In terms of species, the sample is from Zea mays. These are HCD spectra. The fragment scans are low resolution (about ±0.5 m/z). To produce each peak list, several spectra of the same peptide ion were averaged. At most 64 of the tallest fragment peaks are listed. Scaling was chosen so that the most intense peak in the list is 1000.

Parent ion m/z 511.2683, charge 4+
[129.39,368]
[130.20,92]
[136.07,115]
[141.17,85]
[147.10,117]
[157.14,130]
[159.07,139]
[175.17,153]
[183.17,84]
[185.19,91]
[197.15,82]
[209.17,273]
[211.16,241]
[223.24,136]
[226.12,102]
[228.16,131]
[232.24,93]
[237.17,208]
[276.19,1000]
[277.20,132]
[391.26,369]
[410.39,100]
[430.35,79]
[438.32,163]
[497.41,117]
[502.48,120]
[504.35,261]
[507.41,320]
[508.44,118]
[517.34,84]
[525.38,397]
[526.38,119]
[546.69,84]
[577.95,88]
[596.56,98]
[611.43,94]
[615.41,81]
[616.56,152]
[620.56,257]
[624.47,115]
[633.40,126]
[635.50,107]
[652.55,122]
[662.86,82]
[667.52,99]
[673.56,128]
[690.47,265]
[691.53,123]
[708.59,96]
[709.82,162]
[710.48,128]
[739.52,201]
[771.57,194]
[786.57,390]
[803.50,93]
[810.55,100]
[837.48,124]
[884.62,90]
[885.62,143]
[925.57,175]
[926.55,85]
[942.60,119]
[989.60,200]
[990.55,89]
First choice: ARPLSVDADKGEIGEIDTR
Probability correct: 0.99
PTMs: none | Elemental formula: C85H144N26O32 | Explained intensity: 52% | Residues whose order the peaks leave open: A1-R2, P3-L4, G11-E12
Peak identities: 157.14 = y1-H2O, 175.17 = y1, 211.16 = b2-NH3, 228.16 = b2, 276.19 = y2, 391.26 = y3, 410.39 = a4, 438.32 = b4, 497.41 = a5, 504.35 = y4, 525.38 = b5, 526.38 = b5 iso1, 615.41 = y5-H2O, 620.56 = b12^2, 624.47 = b6, 633.40 = y5, 652.55 = y12^2, 690.47 = y6, 691.53 = y6 iso1, 709.82 = y13^2, 739.52 = b7, 803.50 = y7, 810.55 = b8, 925.57 = b9, 926.55 = b9 iso1, 989.60 = y9, 990.55 = y9 iso1